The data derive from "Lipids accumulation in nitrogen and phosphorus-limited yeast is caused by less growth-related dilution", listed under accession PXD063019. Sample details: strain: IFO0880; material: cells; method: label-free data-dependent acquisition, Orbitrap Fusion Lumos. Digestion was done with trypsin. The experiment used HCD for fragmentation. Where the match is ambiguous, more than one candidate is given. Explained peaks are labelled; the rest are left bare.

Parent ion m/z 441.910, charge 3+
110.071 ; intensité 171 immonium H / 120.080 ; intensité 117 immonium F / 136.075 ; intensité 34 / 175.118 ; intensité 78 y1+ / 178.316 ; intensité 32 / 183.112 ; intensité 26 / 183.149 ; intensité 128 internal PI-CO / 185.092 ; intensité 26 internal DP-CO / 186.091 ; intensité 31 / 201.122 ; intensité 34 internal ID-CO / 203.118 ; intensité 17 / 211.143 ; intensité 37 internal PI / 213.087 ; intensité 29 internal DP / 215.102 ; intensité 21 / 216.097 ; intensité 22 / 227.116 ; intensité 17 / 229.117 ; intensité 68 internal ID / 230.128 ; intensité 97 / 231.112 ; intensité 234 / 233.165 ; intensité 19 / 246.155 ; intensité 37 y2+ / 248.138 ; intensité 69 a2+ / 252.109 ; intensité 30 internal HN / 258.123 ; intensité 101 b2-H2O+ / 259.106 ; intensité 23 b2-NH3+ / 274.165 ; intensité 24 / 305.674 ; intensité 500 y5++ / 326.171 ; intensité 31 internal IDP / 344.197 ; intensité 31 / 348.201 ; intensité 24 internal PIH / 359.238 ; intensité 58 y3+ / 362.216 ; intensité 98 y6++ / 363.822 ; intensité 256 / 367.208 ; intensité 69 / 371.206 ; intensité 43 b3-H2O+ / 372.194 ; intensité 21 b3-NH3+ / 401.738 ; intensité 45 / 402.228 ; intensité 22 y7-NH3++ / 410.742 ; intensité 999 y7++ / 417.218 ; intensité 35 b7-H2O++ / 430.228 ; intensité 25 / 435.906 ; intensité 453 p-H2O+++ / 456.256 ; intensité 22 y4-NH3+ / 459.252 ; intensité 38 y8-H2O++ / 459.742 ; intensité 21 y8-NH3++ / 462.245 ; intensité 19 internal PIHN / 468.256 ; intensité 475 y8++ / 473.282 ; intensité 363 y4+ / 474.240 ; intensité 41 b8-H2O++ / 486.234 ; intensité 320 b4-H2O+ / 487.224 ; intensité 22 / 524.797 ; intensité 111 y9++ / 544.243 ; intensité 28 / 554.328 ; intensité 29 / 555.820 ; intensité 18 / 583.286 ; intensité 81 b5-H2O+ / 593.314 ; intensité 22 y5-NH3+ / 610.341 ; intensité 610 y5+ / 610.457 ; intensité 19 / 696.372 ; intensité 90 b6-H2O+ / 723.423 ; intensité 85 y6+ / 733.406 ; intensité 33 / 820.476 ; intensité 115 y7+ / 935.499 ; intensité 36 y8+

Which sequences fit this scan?
QFIDPIHNIAR
Estimated confidence: 99%

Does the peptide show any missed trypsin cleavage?
Count: 0.

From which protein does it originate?
Mitogen-activated protein kinase (AAT19DRAFT_15052, A0A2T0A9Q7, Rhodotorula toruloides), residues 18 to 28 (shared; other genes: 1).

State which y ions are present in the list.
y1, y2, y3, y4, y5, y6, y7, y8 and y9.

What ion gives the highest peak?
Assignment for m/z 410.742: y7++, i.e. the last 7 residues (PIHNIAR), charge 2+.